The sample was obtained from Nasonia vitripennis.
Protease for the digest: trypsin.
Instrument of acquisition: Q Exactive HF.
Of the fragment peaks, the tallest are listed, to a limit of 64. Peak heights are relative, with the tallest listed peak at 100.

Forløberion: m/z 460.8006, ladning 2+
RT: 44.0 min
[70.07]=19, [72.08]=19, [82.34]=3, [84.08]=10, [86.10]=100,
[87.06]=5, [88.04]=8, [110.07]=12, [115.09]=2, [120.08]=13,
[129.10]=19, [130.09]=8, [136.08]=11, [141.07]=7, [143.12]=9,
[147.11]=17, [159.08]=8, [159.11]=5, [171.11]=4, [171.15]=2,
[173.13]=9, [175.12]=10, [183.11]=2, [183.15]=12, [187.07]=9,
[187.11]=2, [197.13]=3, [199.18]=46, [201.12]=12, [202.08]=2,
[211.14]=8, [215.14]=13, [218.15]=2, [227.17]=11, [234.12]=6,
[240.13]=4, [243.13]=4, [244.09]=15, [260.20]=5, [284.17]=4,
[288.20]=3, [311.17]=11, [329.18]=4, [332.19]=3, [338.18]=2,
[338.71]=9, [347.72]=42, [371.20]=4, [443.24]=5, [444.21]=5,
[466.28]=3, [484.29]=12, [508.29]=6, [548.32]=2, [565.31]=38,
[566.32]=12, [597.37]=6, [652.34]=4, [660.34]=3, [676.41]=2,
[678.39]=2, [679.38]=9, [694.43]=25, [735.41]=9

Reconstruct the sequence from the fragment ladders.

The precursor has m/z 460.8006 and charge 2+, which gives a neutral mass of 919.587 Da.

y ladder (C-terminus first), start = water + proton (19.018):
y1 147.11: +128.09 = K
y2 284.17: +137.06 = H
y3 371.20: +87.03 = S
y5 597.37: +226.17 = maybe L/I + L/I
y6 694.43: +97.06 = P
From: last y ion; to: whole peptide (MH+); difference: 226.16 = maybe L/I + L/I

These singly charged ions give only part of the sequence: (226.16 Da)P(226.17 Da)SHK.

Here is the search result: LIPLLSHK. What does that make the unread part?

Gap 226.16 -> LI (226.168)
Gap 226.17 -> LL (226.168)
Calculated mass 919.585 Da; observed 919.587 Da.

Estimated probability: 99%
Fragment annotation:
y1 +K 147.11
y2 +H 284.17
y3 +S 371.20
y5 +LL 597.37
y6 +P 694.43
y6++ 347.72
b2 +LI 227.17
y1-H2O 129.10
y1-NH3 130.09
y4-H2O 466.28
y6-H2O 676.41
y6-H2O++ 338.71
a2 199.18
LS-CO internal 173.13
LS-H2O internal 183.11
IP-CO internal 183.15
LS internal 201.12
IP internal 211.14
PLLSH internal 548.32
immonium P 70.07
immonium K-NH3 84.08
immonium L/I 86.10
immonium H 110.07
Likely interfering peptide: ADGLGGLYR (2+), giving y1 175.12, b2 187.07, b3 244.09, y2 338.18, y4 508.29, y5 565.31, y6 678.39, y7 735.41